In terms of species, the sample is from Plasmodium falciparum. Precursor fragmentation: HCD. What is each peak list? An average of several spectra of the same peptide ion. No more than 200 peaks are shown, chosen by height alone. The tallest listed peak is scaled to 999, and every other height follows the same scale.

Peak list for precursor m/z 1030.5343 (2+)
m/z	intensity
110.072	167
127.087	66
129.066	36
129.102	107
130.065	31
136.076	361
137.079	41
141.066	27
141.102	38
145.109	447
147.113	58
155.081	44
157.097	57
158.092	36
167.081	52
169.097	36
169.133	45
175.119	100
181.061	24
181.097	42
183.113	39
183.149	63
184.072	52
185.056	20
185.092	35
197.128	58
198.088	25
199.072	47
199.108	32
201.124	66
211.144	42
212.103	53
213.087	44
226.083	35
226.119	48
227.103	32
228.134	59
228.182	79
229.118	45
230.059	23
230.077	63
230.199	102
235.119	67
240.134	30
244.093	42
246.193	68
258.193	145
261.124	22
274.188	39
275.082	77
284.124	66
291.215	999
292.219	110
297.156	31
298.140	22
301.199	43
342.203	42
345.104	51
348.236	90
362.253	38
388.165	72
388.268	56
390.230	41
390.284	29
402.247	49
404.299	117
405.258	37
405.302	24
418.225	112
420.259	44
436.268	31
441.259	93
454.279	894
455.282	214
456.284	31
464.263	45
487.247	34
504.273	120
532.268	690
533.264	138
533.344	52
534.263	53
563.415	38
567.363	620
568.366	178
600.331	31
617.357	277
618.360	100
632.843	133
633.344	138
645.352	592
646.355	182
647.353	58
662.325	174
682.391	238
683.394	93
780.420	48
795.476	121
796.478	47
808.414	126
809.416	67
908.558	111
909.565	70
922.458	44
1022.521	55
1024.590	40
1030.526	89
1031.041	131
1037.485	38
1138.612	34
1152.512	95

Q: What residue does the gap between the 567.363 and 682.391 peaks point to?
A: A gap of 115.028 fits aspartate (D), residue mass 115.027.

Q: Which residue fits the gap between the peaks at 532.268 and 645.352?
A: The spacing of 113.084 matches leucine or isoleucine (L/I), whose residue mass is 113.084.

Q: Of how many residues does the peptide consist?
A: The peptide is 14 residues long.

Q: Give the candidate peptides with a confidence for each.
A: (itraq4)-IC(cam)NLYNDDLLDIYK(itraq4)
Probability: 0.99
Not ruled out: nothing close

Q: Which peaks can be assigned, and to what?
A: 291.22 is y1 +K(itraq4), 454.28 is y2 +Y, 567.36 is y3 +I, 682.39 is y4 +D, 795.48 is y5 +L, 908.56 is y6 +L, 1138.61 is y8 +DD, 258.19 is b1 +(itraq4)-I, 418.23 is b2 +C(cam), 532.27 is b3 +N, 645.35 is b4 +L, 808.41 is b5 +Y, 922.46 is b6 +N, 1037.49 is b7 +D, 1152.51 is b8 +D, 274.19 is y1-NH3, 436.27 is y2-H2O, 230.20 is a1, 390.23 is a2, 504.27 is a3, 617.36 is a4, 780.42 is a5, 1030.53 is p++, 201.12 is internal DL-CO, 228.13 is internal NL, 229.12 is internal DL, 230.08 is internal ND, 275.08 is internal C(cam)N, 342.20 is internal DLL, 345.10 is internal NDD, 388.17 is internal C(cam)NL, 455.28 is internal LLDI, 136.08 is Imm-Y, 145.11 is whole tag, 137.08 is Imm-Y isotope, 292.22 is y1 isotope, 456.28 is internal LLDI isotope, 533.26 is b3 isotope, 534.26 is b3 2nd isotope, 568.37 is y3 isotope, 618.36 is a4 isotope, 646.36 is b4 isotope, 647.35 is b4 2nd isotope, 683.39 is y4 isotope, 796.48 is y5 isotope, 809.42 is b5 isotope, 909.57 is y6 isotope, 1031.04 is p++ isotope

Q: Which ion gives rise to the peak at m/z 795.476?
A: Assignment for m/z 795.476: y5, i.e. the last 5 residues (LDIYK), charge 1+.